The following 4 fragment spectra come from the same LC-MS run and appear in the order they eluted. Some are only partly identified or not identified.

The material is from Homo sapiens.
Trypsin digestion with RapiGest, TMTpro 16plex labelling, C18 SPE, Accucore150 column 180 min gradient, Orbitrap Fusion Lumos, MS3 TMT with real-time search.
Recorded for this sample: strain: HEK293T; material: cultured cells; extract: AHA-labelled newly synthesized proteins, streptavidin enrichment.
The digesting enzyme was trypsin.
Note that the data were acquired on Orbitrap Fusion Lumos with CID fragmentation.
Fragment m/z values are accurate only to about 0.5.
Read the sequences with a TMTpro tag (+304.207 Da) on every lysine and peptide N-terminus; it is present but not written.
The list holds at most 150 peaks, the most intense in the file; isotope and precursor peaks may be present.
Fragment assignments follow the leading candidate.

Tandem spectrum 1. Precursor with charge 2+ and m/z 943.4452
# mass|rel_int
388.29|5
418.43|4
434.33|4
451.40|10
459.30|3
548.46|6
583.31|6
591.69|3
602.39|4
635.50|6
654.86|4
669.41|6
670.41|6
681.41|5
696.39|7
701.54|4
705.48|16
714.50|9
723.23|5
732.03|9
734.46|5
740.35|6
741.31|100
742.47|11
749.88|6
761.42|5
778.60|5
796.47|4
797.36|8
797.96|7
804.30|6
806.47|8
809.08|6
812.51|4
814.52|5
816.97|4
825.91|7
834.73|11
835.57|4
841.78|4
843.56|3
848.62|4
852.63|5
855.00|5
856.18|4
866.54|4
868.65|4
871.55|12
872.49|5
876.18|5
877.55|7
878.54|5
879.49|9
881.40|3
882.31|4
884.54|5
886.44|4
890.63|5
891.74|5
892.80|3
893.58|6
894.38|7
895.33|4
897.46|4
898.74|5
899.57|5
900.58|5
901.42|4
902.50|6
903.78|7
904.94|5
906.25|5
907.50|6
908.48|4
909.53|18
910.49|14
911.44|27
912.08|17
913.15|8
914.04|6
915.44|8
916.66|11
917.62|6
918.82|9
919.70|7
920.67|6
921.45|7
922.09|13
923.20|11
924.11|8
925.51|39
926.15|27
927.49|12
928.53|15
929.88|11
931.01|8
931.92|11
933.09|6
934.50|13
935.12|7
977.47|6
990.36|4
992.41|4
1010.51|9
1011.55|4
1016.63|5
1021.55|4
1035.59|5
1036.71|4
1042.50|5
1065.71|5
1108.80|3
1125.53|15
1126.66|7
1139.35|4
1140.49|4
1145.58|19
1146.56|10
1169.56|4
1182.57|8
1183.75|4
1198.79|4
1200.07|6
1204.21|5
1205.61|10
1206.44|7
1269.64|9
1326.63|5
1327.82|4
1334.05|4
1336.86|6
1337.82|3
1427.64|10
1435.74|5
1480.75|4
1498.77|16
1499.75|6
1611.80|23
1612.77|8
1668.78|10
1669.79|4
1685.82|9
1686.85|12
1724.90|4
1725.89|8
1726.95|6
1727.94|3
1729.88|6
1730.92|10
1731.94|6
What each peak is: no assignments
Best hit: unknown

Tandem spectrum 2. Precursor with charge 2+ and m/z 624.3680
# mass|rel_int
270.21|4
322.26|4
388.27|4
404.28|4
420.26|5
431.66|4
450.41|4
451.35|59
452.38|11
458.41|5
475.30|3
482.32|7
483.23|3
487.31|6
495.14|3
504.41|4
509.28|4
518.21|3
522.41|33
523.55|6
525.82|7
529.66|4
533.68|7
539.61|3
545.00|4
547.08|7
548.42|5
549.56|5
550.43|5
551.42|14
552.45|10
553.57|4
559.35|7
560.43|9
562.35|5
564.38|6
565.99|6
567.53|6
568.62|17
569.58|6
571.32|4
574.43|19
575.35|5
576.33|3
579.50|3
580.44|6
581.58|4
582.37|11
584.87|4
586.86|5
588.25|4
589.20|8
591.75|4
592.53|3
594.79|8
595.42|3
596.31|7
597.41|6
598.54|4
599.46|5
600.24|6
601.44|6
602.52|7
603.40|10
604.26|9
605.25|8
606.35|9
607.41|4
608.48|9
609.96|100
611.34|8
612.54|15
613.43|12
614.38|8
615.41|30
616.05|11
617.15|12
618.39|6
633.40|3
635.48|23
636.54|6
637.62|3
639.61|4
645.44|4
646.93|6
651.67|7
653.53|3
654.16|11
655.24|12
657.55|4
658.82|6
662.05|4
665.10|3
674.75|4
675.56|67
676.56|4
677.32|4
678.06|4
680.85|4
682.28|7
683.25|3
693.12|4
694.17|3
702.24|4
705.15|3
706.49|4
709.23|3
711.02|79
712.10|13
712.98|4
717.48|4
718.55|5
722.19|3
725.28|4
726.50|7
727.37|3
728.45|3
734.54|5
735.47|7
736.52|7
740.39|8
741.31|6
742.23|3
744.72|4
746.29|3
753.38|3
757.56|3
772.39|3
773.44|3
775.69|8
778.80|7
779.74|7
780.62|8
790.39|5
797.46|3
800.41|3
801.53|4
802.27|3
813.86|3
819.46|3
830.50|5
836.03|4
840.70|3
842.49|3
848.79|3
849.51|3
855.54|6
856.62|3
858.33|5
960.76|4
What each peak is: no assignments
Best hit: no peptide assigned

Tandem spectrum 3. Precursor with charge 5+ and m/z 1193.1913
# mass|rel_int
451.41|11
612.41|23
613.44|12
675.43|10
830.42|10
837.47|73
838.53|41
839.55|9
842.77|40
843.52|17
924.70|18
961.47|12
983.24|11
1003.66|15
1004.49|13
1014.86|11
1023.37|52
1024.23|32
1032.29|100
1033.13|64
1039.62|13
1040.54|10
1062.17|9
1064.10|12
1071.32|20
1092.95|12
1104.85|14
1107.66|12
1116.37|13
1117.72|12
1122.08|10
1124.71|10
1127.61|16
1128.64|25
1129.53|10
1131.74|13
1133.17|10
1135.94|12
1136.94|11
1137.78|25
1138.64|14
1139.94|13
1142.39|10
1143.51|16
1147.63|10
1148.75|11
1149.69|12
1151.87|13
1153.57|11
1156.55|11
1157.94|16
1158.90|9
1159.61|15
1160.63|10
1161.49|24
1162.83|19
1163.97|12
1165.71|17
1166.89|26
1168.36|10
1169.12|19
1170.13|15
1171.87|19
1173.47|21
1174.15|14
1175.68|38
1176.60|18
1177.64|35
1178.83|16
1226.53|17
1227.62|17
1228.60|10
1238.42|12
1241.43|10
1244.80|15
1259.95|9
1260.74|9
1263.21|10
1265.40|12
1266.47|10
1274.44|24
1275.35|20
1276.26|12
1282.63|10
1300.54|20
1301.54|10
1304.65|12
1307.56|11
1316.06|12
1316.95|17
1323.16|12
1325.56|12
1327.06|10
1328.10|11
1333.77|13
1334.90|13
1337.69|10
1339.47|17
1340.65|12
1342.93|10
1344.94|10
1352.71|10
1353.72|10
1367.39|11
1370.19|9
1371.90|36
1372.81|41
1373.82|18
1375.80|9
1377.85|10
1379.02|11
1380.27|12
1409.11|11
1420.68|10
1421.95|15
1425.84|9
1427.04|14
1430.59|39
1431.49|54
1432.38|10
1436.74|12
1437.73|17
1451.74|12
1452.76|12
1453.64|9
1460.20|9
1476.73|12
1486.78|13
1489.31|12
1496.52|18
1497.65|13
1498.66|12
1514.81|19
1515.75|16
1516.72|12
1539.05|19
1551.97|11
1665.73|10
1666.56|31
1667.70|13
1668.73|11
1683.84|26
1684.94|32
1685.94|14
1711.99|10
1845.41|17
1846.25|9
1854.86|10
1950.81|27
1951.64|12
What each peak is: no assignments
Best hit: no peptide assigned

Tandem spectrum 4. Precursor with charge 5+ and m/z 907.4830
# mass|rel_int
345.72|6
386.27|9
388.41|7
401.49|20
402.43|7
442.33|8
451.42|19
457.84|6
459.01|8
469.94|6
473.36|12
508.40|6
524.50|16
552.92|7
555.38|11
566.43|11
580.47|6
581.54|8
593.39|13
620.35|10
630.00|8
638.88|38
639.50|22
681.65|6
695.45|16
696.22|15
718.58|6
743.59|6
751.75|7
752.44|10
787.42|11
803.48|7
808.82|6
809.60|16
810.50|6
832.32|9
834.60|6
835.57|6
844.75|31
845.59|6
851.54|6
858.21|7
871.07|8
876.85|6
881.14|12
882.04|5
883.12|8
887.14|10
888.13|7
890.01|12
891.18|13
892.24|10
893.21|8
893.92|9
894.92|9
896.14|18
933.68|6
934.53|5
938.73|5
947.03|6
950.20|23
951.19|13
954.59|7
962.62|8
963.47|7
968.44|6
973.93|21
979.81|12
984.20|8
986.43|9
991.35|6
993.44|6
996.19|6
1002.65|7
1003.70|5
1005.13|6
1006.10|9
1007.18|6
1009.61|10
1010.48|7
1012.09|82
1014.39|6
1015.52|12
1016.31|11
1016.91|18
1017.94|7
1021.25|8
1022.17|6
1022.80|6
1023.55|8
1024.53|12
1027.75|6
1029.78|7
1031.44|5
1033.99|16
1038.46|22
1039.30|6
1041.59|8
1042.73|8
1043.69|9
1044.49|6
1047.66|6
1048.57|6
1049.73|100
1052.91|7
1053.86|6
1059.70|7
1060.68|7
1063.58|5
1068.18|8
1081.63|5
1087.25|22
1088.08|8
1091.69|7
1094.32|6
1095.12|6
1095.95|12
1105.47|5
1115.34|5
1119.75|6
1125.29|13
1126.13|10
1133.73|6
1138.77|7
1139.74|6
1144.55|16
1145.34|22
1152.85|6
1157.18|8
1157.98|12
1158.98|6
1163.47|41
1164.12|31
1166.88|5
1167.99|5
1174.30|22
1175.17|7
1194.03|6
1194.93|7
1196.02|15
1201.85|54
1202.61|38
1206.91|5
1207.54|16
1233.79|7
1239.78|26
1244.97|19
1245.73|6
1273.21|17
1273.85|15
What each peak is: no assignments
Best hit: no confident match